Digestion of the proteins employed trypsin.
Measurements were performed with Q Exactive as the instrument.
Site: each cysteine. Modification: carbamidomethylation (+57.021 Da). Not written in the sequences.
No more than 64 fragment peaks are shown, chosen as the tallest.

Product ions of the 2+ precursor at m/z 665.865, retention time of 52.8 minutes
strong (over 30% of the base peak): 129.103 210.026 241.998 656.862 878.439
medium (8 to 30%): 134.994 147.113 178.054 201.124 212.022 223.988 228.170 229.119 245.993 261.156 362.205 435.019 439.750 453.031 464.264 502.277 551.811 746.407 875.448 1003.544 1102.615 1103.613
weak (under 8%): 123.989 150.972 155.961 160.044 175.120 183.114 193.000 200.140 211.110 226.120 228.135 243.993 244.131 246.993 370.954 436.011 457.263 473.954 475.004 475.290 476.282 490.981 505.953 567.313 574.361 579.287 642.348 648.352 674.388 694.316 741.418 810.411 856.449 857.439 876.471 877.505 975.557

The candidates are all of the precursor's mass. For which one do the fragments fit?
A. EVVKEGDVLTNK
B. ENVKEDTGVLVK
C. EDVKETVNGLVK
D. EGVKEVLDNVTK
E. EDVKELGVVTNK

A, that is, EVVKEGDVLTNK. Matched b and y fragment ions: 14 for A, 1 for B, 1 for C, 2 for D and 3 for E.

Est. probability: 99%
Fragment assignments:
  147.113 y1
  261.156 y2
  362.205 y3
  475.290 y4
  574.361 y5
  746.407 y7
  875.448 y8
  1003.544 y9
  502.277 y9^2+
  1102.615 y10
  551.811 y10^2+
  229.119 b2
  642.348 b6
  856.449 b8
  129.103 y1-H2O
  244.131 y2-NH3
  857.439 y8-H2O
  211.110 b2-H2O
  567.313 b5-H2O
  201.124 a2
  656.862 p-H2O^2+
  1103.613 y10 13C